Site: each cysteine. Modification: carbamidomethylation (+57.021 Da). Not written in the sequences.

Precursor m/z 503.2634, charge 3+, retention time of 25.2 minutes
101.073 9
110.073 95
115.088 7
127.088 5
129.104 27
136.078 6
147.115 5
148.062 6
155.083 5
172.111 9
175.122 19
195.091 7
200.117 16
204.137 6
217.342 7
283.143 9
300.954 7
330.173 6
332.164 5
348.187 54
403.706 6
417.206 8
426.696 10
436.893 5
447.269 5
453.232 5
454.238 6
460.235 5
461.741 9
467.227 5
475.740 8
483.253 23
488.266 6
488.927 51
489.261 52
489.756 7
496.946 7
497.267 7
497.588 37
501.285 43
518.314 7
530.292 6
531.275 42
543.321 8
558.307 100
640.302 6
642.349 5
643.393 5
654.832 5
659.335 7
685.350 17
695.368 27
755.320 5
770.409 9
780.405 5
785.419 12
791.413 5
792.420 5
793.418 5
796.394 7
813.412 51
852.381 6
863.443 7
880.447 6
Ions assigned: 101.07 = Imm-Q, 110.07 = Imm-H, 127.09 = int(PG-CO), 136.08 = Imm-Y, 155.08 = int(PG), 175.12 = y1, 195.09 = int(HG), 200.12 = b1, 283.14 = int(PGQ), 332.16 = int(PYA), 348.19 = y6^2, 403.71 = y7-NH3^2, 436.89 = y12^3, 460.24 = b3, 467.23 = b8-NH3^2, 475.74 = b8^2, 489.26 = y9^2, 497.59 = precursor-NH3^3, 501.29 = y4, 531.28 = b4, 558.31 = y5, 654.83 = y12^2, 685.35 = b6, 695.37 = y6, 785.42 = a7, 813.41 = b7, 880.45 = y8
Matches:
- [Carbamyl]-RPYAPGQHGPTQR: 80%
- other: 20%
Precursor neutral mass: 1506.768 Da

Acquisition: Sample conditions: material: bacterial cells; medium: meat simulation medium; time: exponential growth phase. Proteolysis: trypsin. The instrument was Q Exactive HF-X, and the fragmentation method was HCD.